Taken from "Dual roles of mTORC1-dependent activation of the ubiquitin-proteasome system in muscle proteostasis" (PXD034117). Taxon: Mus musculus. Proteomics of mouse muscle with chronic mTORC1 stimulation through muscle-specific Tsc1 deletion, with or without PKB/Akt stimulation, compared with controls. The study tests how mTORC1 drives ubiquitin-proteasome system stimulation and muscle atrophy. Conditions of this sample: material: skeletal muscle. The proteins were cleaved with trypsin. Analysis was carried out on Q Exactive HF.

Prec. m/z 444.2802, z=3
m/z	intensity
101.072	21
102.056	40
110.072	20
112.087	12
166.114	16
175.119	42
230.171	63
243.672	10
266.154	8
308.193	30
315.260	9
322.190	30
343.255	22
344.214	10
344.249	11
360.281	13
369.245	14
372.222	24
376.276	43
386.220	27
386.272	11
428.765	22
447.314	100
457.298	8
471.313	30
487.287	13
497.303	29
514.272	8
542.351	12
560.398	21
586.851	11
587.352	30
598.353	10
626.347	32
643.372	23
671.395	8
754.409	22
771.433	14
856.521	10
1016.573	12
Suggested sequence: (tmt)-RQEQIAK(tmt)
Chance of being right: 0.99
Other contenders: -
Modified residues: a TMT 6/10/11-plex tag on the N-terminus and a TMT 6/10/11-plex tag on K7
Elemental formula: C52[13C]8H105N15[15N]2O16
Explained intensity: 55%
Cleavages seen: 5 of 6
Protein match: Small ribosomal subunit protein eS6 (Rps6, P62754)
Measured neutral mass: 1329.819 Da
Residues the ladder does not order: Q2-E3
Matched peaks: 101.072 imm(Q), 102.056 imm(E), 112.087 imm(R-NH3), 230.171 whole tag, 322.190 b3 2+, 376.276 y1, 386.220 b4 2+, 386.272 b1, 447.314 y2, 497.303 b2-NH3, 560.398 y3, 626.347 b3-NH3, 643.372 b3, 754.409 b4-NH3, 771.433 b4